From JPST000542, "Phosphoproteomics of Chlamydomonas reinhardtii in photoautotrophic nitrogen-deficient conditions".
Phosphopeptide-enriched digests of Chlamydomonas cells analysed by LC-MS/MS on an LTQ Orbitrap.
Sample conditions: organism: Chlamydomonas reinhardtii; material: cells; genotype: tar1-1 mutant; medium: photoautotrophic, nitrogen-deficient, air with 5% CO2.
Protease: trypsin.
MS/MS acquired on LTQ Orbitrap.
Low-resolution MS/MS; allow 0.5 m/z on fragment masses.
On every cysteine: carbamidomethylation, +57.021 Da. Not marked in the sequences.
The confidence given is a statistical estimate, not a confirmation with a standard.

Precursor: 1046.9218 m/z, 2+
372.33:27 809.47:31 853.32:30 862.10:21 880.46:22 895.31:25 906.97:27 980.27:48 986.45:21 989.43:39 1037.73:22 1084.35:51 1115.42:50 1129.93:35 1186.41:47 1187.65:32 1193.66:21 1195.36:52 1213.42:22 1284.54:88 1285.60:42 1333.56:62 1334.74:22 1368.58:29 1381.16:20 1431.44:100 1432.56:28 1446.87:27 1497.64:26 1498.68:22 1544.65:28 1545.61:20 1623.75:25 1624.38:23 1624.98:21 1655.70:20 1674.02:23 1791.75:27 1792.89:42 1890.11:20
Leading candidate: YGAQELFAEDEDEGS(ph)PAGK - firm, 99%
Modified residues: phosphorylation on S15; Chemical formula: C86H126N21O38P; Calculated monoisotopic mass: 2091.8310 Da; Backbone bonds with an ion: 8 of 18; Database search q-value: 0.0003
Marked peaks: 1431.44 (y13); 1284.54 (y12); 1333.56 (y13-98); 1084.35 (y10); 1115.42 (y11-98); 1186.41 (y12-98); 1285.60 (y12 13C); 809.47 (b7); 1368.58 (b12); 1432.56 (y13 13C); 1544.65 (y14); 1446.87 (y14-98); 1791.75 (b17-98); 372.33 (y4); 1497.64 (b13); 1623.75 (b15-98); 1213.42 (y11); 1334.74 (y13-98 13C); 880.46 (b8); 1037.73 (p-18^2+); 1498.68 (b13 13C); 986.45 (y10-98); 1545.61 (y14 13C); 1655.70 (y15-18)